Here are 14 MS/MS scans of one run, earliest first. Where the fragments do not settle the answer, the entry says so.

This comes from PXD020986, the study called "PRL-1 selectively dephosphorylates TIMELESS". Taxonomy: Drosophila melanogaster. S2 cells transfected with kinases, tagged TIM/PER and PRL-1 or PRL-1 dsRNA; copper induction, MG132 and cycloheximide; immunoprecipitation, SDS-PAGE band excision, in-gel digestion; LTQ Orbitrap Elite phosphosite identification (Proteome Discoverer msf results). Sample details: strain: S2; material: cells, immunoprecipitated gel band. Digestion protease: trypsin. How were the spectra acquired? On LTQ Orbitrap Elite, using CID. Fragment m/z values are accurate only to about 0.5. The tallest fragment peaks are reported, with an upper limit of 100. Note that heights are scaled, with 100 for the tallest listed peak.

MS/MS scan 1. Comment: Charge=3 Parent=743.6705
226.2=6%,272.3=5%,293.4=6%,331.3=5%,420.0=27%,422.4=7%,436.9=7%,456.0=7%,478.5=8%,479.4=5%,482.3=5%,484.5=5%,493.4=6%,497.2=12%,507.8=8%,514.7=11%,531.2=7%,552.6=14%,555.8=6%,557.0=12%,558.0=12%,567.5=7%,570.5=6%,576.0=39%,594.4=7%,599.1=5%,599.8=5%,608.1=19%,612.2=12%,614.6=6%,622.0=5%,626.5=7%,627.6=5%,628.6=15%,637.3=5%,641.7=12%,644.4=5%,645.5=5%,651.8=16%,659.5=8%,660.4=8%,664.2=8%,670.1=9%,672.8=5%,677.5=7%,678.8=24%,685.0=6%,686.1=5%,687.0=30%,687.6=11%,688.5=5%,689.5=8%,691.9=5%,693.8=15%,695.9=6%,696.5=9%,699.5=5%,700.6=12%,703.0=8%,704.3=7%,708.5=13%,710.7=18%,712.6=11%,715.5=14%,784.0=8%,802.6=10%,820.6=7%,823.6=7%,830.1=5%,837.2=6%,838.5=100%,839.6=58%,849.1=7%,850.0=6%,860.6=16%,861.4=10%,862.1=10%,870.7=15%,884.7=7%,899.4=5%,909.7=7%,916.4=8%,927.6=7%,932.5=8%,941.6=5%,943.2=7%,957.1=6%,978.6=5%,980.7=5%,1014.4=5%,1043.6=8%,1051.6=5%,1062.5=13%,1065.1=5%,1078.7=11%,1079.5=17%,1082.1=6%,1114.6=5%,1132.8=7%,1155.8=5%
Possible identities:
* SNQSNN[Deamidated]SSASTPGSAPPSTPSPR, 50%
* SNQSN[Deamidated]NSSASTPGSAPPSTPSPR, 15%
* SN[Deamidated]QSNNSSASTPGSAPPSTPSPR, 15%
* SNQ[Deamidated]SNNSSASTPGSAPPSTPSPR, 5%
Peak identities (top candidate): 272.3 is y2, 420.0 is y8 2+, 576.0 is y12 2+, 644.4 is y6, 670.1 is y14 2+, 687.6 is b15-H2O 2+, 696.5 is b15 2+ or y15-H2O 2+, 838.5 is y8, 839.6 is y8 isotope, 1079.5 is b11

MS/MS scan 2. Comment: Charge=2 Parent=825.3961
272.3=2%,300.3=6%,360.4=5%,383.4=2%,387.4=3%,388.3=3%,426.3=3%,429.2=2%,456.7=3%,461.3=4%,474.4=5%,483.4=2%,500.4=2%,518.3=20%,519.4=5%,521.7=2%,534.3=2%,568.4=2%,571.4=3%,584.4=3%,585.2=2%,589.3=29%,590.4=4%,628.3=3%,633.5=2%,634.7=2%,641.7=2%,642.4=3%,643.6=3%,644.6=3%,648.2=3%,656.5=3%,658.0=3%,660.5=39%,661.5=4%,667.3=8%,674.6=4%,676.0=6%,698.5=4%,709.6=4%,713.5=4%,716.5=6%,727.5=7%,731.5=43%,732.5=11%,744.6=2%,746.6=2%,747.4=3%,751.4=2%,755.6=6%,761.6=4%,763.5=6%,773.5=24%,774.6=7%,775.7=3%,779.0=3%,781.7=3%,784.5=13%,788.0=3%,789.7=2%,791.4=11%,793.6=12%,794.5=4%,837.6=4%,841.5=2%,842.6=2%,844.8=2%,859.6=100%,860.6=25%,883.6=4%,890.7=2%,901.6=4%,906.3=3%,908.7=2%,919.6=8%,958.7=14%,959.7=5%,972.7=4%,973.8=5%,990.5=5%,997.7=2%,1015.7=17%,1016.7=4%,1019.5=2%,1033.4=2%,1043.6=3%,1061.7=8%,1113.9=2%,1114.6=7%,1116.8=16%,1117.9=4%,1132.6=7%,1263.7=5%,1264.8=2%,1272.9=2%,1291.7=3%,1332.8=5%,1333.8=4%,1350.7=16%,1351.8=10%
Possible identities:
* LE[Carbamidomethyl]SM[Oxidation]TGVGAAAAGTGQR, 60%
* [Carbamidomethyl]-LESM[Oxidation]TGVGAAAAGTGQR, 10%
These differ only in where the modification sits.
Peak identities (top candidate): 272.3 is a2, 300.3 is b2, 360.4 is y3, 387.4 is b3, 461.3 is y4, 518.3 is y5, 519.4 is y5 isotope, 534.3 is b4, 571.4 is y6-H2O, 589.3 is y6, 590.4 is y6 isotope, 642.4 is y7-H2O, 660.5 is y7, 661.5 is y7 isotope, 713.5 is y8-H2O, 731.5 is y8, 732.5 is y8 isotope, 763.5 is a7, 773.5 is b7-H2O, 774.6 is b7-H2O isotope, 784.5 is y9-H2O, 791.4 is b7, 841.5 is y10-H2O, 859.6 is y10, 860.6 is y10 isotope, 901.6 is b9-H2O, 919.6 is b9, 958.7 is y11, 959.7 is y11 isotope, 990.5 is b10, 997.7 is y12-H2O, 1015.7 is y12, 1016.7 is y12 isotope, 1043.6 is b11-H2O, 1061.7 is b11, 1114.6 is b12-H2O, 1116.8 is y13, 1117.9 is y13 isotope, 1132.6 is b12, 1263.7 is y14, 1264.8 is y14 isotope, 1332.8 is y15-H2O, 1350.7 is y15, 1351.8 is y15 isotope

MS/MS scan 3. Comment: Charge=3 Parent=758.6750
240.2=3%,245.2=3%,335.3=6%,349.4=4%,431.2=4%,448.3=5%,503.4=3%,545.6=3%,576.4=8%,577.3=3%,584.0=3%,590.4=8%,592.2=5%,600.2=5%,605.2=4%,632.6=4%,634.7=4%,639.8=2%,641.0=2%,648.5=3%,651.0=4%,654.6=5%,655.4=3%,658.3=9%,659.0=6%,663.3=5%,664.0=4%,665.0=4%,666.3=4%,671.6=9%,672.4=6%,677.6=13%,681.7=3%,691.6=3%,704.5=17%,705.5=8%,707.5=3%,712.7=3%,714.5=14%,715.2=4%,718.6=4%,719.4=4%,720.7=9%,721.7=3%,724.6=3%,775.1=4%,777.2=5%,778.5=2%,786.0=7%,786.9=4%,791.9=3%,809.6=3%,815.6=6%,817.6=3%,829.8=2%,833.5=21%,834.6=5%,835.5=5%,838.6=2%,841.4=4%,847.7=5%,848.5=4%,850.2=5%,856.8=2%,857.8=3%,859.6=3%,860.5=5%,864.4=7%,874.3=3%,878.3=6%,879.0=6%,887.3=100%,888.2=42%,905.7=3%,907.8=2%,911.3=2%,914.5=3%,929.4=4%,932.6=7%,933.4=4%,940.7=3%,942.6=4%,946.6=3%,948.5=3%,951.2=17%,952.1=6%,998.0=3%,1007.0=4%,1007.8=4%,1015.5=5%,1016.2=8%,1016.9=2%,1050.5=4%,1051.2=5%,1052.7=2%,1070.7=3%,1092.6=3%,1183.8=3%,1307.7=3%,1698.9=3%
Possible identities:
* DEEKPRPS[Formyl]GTGC[Carbamidomethyl]VEQQIC[Carbamidomethyl]R, 50%
* DEEKPRPSGT[Formyl]GC[Carbamidomethyl]VEQQIC[Carbamidomethyl]R, 35%
These differ only in where the modification sits.
Peak identities (top candidate): 245.2 is b2, 335.3 is y2, 576.4 is y4, 577.3 is y4 isotope, 654.6 is y11 2+, 671.6 is y17-H2O 3+ or b12 2+, 677.6 is y17 3+, 704.5 is y5, 705.5 is y5 isotope, 714.5 is y18-H2O 3+, 720.7 is y18 3+, 786.0 is b14 2+, 833.5 is y6, 835.5 is b7-NH3, 838.6 is y14 2+, 850.2 is b15 2+, 887.3 is y15 2+, 932.6 is y7, 951.2 is y16 2+, 1050.5 is b18 2+, 1092.6 is y8, 1307.7 is y11, 1698.9 is b15

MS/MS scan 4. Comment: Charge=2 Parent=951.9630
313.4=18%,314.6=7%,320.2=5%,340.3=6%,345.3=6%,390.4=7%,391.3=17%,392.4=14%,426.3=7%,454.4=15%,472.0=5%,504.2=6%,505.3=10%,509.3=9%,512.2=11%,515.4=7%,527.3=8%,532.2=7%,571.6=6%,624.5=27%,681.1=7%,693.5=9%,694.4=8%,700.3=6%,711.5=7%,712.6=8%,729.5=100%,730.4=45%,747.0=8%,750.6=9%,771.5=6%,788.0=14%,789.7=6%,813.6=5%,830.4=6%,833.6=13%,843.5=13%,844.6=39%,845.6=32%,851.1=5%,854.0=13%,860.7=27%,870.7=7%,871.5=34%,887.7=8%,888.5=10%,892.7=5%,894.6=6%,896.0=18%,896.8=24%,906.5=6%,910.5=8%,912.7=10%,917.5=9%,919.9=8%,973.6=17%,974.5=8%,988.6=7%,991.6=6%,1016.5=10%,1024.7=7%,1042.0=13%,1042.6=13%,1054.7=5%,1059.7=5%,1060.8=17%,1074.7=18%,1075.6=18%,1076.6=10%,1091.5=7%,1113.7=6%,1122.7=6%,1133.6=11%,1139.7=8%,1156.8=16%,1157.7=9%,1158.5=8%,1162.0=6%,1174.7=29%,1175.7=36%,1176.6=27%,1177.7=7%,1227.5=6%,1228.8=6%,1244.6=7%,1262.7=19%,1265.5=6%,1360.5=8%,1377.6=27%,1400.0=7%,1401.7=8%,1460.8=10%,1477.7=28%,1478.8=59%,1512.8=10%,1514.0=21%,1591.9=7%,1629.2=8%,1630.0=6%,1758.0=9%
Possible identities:
* IAQITNSTTEDPQIN[Deamidated]EK, 90%
Peak identities: 313.4 is b3, 391.3 is y3, 426.3 is b4, 509.3 is b5-H2O, 527.3 is b5, 624.5 is b6-NH3, 729.5 is y6, 730.4 is y6 isotope, 844.6 is y7, 912.7 is b9-H2O, 973.6 is y8, 974.5 is y8 isotope, 1042.6 is b10-NH3, 1059.7 is b10, 1074.7 is y9, 1174.7 is b11, 1175.7 is y10, 1176.6 is y10 isotope, 1244.6 is y11-H2O, 1262.7 is y11, 1460.8 is y13-NH3, 1477.7 is y13, 1512.8 is b14

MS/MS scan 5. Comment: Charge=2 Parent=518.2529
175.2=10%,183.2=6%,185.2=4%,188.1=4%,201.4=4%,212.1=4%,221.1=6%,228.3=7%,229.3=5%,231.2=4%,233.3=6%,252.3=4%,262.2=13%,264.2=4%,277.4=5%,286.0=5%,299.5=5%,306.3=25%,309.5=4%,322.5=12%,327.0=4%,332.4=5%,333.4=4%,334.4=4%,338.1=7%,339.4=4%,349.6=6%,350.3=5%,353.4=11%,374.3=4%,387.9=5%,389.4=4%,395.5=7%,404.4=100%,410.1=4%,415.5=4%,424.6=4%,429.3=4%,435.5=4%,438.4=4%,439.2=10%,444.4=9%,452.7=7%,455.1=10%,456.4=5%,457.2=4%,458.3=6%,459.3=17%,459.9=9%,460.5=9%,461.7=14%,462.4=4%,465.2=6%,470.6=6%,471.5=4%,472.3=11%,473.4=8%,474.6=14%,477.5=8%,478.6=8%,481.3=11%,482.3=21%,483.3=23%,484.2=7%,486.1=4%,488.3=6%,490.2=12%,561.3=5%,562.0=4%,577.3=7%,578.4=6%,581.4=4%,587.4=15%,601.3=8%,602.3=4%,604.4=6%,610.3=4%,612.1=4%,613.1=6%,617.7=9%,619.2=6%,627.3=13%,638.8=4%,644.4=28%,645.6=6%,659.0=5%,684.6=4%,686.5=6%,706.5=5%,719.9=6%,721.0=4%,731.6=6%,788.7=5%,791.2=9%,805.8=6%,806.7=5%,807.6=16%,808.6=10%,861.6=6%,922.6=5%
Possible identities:
* LDYGQHFR, 99%
Peak identities: 175.2 is y1, 374.3 is b3-H2O, 404.4 is y6 2+, 459.3 is y3, 587.4 is y4, 644.4 is y5, 645.6 is y5 isotope, 807.6 is y6, 808.6 is y6 isotope, 922.6 is y7

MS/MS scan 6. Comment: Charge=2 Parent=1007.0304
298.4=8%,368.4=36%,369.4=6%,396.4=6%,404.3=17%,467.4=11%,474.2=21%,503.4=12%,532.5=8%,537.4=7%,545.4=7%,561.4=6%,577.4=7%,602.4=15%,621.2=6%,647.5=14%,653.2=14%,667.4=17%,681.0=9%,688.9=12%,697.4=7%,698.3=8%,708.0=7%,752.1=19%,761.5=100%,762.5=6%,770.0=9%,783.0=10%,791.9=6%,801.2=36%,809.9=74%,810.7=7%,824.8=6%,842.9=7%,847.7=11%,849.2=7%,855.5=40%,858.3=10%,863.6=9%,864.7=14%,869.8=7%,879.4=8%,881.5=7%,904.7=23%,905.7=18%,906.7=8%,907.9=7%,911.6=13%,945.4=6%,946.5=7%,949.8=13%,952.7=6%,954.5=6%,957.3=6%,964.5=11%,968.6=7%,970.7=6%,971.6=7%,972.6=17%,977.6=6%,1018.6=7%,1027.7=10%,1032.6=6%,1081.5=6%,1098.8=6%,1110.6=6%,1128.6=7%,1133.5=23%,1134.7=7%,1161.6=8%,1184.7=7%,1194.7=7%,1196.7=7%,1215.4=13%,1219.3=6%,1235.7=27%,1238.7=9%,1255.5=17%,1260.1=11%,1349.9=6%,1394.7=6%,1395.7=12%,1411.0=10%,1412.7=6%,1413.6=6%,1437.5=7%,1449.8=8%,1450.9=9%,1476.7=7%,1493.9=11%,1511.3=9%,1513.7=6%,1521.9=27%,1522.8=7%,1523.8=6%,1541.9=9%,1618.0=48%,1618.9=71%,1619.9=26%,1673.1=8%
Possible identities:
* PAGGLPATNTTQGSSAVVVSAK, 90%
Peak identities: 368.4 is a5, 396.4 is b5, 404.3 is y4, 503.4 is y5, 602.4 is y6, 647.5 is b8-H2O, 752.1 is y16-H2O 2+, 809.9 is y17 2+, 847.7 is y9, 863.6 is b10-NH3, 904.7 is y10, 964.5 is b11-NH3, 1032.6 is y11, 1133.5 is y12, 1134.7 is y12 isotope, 1235.7 is b14-H2O, 1394.7 is b16-NH3, 1449.8 is y15, 1450.9 is y15 isotope, 1493.9 is b17-NH3, 1618.0 is y17

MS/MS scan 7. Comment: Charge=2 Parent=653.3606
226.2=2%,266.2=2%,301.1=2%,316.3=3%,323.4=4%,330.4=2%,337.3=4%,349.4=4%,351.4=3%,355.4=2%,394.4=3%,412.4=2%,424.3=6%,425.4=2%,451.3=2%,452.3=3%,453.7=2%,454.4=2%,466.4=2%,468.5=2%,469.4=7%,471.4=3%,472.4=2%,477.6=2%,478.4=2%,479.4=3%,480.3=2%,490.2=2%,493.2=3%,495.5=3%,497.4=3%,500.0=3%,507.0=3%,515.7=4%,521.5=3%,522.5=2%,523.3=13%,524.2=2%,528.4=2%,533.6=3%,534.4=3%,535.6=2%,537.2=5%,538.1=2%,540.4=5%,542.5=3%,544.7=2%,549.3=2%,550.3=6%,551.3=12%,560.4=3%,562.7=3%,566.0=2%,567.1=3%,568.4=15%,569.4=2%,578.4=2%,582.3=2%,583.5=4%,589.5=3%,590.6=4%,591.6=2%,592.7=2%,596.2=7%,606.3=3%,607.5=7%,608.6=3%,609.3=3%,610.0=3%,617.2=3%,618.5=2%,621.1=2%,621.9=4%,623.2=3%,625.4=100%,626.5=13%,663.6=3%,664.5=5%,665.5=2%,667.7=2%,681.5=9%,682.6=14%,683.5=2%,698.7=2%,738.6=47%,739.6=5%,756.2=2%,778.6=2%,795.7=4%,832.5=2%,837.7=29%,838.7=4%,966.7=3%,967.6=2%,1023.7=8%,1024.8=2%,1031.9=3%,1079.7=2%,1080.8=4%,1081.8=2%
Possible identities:
* GPAGE[Carbamidomethyl]VIPGPVGAK, 35%
* [Carbamidomethyl]-GPAGEVIPGPVGAK, 35%
These differ only in where the modification sits.
Peak identities (top candidate): 451.3 is b5-H2O, 469.4 is b5, 471.4 is y5, 528.4 is y6, 540.4 is a6, 550.3 is b6-H2O, 551.3 is b6-NH3, 568.4 is b6, 569.4 is b6 isotope, 625.4 is y7, 626.5 is y7 isotope, 663.6 is b7-H2O, 681.5 is b7, 738.6 is y8, 739.6 is y8 isotope, 837.7 is y9, 838.7 is y9 isotope, 1023.7 is y10, 1024.8 is y10 isotope

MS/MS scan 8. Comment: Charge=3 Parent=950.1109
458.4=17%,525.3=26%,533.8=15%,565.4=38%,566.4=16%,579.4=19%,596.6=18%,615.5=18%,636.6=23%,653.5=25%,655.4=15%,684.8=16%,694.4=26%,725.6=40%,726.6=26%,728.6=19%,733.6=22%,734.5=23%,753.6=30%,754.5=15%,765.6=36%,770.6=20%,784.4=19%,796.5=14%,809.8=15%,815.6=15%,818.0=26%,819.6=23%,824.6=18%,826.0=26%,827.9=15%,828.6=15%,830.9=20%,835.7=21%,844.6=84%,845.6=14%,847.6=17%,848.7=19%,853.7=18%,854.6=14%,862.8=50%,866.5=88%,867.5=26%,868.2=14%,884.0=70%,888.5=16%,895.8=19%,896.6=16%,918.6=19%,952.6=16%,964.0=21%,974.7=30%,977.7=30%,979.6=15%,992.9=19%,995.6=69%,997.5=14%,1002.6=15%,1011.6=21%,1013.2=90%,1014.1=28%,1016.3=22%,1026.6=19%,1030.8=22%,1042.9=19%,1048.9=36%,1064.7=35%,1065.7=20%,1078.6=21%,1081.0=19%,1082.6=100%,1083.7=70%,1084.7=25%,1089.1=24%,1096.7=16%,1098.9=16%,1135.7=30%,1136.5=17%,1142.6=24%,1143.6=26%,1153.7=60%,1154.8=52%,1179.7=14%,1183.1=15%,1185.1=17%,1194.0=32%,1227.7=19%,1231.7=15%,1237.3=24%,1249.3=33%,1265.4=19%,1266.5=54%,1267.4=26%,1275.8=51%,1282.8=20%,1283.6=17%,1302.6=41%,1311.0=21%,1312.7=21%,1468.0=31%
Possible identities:
* VEAPAE[Carbamidomethyl]VAKPESEATEASETAETSTEK, 30%
* VE[Carbamidomethyl]APAEVAKPESEATEASETAETSTEK, 25%
* [Carbamidomethyl]-VEAPAEVAKPESEATEASETAETSTEK, 10%
These differ only in where the modification sits.
Peak identities (top candidate): 565.4 is y5, 566.4 is y5 isotope, 694.4 is y6, 733.6 is b14 2+, 753.6 is b7, 754.5 is b7 isotope, 765.6 is y7, 796.5 is a8, 824.6 is b8, 848.7 is b16 2+, 866.5 is y8, 867.5 is y8 isotope, 884.0 is b17 2+, 952.6 is b9, 995.6 is y9, 1013.2 is y19 2+, 1048.9 is y20 2+, 1082.6 is y10, 1083.7 is y10 isotope, 1142.6 is b22 2+, 1153.7 is y11, 1154.8 is y11 isotope, 1282.8 is y12, 1283.6 is y12 isotope, 1311.0 is y25 2+

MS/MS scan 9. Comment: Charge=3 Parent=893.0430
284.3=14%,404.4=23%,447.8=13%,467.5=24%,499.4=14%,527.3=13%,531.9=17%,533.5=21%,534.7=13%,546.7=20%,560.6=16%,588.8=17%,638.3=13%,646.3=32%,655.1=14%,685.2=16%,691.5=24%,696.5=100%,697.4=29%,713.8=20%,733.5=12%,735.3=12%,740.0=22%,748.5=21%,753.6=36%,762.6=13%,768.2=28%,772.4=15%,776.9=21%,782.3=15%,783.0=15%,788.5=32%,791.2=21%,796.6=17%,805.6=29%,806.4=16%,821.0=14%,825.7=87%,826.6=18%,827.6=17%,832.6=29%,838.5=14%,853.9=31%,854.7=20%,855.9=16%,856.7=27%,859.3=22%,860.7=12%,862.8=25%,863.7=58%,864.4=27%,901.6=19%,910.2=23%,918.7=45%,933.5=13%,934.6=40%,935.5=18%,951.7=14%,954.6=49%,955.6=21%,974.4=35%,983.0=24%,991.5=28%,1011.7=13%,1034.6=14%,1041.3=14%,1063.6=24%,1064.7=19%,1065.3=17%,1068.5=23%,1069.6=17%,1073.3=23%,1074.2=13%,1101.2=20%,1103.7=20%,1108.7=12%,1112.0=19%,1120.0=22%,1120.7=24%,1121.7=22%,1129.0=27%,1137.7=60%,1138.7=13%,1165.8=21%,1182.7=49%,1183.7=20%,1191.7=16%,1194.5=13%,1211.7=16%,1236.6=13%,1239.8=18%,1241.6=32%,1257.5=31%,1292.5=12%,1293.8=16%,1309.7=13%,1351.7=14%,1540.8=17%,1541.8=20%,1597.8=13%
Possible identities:
* QQQAH[Carbamidomethyl]DDAWGDWNNEEYEGSLK, 30%
* QQQAHDD[Carbamidomethyl]AWGDWNNEEYEGSLK, 20%
* QQQAHD[Carbamidomethyl]DAWGDWNNEEYEGSLK, 15%
* [Carbamidomethyl]-QQQAHDDAWGDWNNEEYEGSLK, 5%
These differ only in where the modification sits.
Peak identities (top candidate): 404.4 is y4, 533.5 is y5, 646.3 is b11-H2O 2+, 685.2 is y11 2+, 696.5 is y6, 697.4 is y6 isotope, 748.5 is b12 2+ or b6-NH3, 805.6 is b13 2+, 825.7 is y7, 826.6 is y7 isotope, 862.8 is b14 2+, 934.6 is b8-NH3, 935.5 is b8-NH3 isotope, 954.6 is y8, 955.6 is y8 isotope, 991.5 is b16 2+, 1068.5 is y9, 1069.6 is y9 isotope, 1073.3 is b17 2+, 1137.7 is b18 2+ or b9, 1182.7 is y10, 1183.7 is y10 isotope, 1309.7 is b11, 1540.8 is y13, 1541.8 is y13 isotope

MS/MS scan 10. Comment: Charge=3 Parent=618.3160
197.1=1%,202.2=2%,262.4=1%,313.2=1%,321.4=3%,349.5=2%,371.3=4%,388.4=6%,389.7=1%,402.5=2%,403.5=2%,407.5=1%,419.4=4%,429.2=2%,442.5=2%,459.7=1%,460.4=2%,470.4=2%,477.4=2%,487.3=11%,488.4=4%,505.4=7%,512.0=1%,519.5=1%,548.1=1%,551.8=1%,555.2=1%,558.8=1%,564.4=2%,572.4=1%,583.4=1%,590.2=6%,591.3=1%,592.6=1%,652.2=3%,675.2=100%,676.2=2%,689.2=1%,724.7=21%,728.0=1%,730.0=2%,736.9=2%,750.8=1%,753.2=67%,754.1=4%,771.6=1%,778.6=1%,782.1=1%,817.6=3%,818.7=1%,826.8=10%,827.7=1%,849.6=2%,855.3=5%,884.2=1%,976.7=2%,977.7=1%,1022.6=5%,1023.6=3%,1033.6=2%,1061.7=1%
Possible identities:
* SGGFGVIGRPVS[Formyl]YEPFR, 75%
Peak identities: 202.2 is b3, 388.4 is b5-H2O, 419.4 is y3, 487.3 is b6-H2O, 488.4 is b6-H2O isotope, 505.4 is b6, 590.2 is y9 2+, 675.2 is y11 2+, 724.7 is y12 2+, 753.2 is y13 2+, 817.6 is y14-H2O 2+, 826.8 is y14 2+, 855.3 is y15 2+, 1022.6 is y8, 1023.6 is y8 isotope

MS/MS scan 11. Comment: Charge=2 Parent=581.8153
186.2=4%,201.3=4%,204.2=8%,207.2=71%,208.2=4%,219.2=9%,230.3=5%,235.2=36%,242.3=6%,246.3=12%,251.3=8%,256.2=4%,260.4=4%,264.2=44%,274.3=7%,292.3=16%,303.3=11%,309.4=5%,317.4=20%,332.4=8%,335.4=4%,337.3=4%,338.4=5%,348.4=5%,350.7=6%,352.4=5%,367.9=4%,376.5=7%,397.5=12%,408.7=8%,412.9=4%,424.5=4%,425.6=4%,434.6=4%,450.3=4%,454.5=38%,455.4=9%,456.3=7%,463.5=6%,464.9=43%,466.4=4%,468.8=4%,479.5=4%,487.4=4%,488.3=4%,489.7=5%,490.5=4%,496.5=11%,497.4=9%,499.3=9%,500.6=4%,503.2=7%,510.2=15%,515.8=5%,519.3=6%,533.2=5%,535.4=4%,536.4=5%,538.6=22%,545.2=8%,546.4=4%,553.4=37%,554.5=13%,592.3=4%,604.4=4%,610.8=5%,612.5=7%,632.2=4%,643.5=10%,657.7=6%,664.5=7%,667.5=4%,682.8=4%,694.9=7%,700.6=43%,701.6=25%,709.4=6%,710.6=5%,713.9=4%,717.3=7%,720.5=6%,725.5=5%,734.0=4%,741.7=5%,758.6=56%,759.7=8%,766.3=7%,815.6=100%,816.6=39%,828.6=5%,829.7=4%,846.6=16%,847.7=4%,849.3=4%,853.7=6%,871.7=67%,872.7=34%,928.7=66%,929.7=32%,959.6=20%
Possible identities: not identified

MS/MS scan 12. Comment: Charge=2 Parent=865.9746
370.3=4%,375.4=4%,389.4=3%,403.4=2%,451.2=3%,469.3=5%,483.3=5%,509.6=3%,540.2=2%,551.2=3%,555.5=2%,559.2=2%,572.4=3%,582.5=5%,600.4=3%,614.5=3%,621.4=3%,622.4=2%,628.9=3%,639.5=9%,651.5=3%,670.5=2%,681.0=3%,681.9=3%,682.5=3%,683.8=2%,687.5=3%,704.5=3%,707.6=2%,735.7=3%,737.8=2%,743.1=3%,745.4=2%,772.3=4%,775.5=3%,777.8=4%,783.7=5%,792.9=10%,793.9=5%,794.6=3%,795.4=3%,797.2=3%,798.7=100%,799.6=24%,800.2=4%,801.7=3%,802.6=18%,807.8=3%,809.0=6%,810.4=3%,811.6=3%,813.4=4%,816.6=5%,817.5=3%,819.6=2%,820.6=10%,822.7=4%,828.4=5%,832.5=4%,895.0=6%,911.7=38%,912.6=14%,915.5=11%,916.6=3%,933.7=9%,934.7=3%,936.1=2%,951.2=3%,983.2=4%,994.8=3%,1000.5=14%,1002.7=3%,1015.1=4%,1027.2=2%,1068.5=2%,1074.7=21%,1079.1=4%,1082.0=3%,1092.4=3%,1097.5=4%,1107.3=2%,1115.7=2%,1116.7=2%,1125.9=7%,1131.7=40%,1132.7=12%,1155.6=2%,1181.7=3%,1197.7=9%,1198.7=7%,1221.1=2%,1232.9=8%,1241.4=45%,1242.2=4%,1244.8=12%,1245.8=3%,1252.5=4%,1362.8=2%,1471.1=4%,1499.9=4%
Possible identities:
* SAAVSALGYLPQDLIGR, 90%
Peak identities: 555.5 is y5-H2O, 572.4 is a7, 582.5 is b7-H2O, 600.4 is b7, 639.5 is b8-H2O, 798.7 is y7, 799.6 is y7 isotope, 802.6 is b9-H2O, 820.6 is b9, 911.7 is y8, 912.6 is y8 isotope, 915.5 is b10-H2O, 916.6 is b10-H2O isotope, 933.7 is b10, 934.7 is b10 isotope, 1002.7 is a11, 1074.7 is y9, 1131.7 is y10, 1132.7 is y10 isotope, 1244.8 is y11, 1499.9 is b15

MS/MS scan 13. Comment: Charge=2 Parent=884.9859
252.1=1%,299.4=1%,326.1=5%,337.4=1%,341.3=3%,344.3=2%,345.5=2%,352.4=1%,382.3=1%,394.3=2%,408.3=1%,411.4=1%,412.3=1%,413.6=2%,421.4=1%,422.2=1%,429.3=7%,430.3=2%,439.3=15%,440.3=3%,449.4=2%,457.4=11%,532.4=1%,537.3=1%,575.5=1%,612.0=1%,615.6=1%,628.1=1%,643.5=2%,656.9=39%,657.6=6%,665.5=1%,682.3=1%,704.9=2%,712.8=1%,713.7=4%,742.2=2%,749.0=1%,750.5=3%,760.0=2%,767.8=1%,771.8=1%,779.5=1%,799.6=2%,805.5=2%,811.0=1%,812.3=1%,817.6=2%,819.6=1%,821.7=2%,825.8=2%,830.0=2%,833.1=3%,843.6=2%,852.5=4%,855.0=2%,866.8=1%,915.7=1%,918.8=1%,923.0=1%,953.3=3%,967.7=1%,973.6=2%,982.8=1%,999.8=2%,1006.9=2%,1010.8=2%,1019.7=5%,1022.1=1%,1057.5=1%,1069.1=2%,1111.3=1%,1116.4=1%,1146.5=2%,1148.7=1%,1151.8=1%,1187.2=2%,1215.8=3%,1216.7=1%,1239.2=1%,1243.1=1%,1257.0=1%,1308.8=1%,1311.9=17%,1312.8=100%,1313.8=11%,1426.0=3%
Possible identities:
* GGSAAIPPVTLTESLLN[Deamidated]K, 70%
Peak identities: 344.3 is b5, 429.3 is a6, 439.3 is b6-H2O, 457.4 is b6, 656.9 is y12 2+, 713.7 is y13 2+, 750.5 is b9, 805.5 is y7, 1019.7 is y9, 1215.8 is y11, 1216.7 is y11 isotope, 1312.8 is y12, 1313.8 is y12 isotope, 1426.0 is y13

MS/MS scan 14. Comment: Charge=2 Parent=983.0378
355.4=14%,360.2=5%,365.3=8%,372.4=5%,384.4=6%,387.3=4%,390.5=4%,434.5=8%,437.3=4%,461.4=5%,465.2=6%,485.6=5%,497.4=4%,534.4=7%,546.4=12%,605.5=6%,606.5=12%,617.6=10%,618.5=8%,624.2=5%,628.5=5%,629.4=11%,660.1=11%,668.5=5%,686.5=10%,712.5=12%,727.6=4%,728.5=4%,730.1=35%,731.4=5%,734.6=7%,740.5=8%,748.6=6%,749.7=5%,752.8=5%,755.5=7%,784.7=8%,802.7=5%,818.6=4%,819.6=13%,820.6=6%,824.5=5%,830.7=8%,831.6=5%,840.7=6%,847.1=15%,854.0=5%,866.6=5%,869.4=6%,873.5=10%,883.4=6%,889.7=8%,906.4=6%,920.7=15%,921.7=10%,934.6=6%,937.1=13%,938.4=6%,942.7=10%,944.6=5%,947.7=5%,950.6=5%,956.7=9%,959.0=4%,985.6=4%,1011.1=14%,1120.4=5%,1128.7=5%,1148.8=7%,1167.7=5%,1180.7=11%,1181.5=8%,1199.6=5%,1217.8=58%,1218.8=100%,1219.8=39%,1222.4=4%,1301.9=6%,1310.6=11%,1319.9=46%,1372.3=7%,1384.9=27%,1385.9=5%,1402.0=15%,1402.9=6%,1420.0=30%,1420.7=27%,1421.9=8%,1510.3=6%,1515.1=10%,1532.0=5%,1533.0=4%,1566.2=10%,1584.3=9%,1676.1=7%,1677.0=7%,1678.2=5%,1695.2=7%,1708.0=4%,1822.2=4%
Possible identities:
* GIVLYTTPSITDVLGYPR, 90%
Peak identities: 355.4 is a4, 365.3 is b4-H2O, 546.4 is b5, 605.5 is y5, 629.4 is b6-H2O, 660.1 is y12 2+, 686.5 is y6-H2O, 748.6 is b7, 819.6 is y7, 820.6 is y7 isotope, 920.7 is y8, 921.7 is y8 isotope, 1128.7 is b11-H2O, 1217.8 is y11, 1301.9 is y12-NH3, 1420.0 is y13, 1676.1 is b16-H2O, 1677.0 is b16-H2O isotope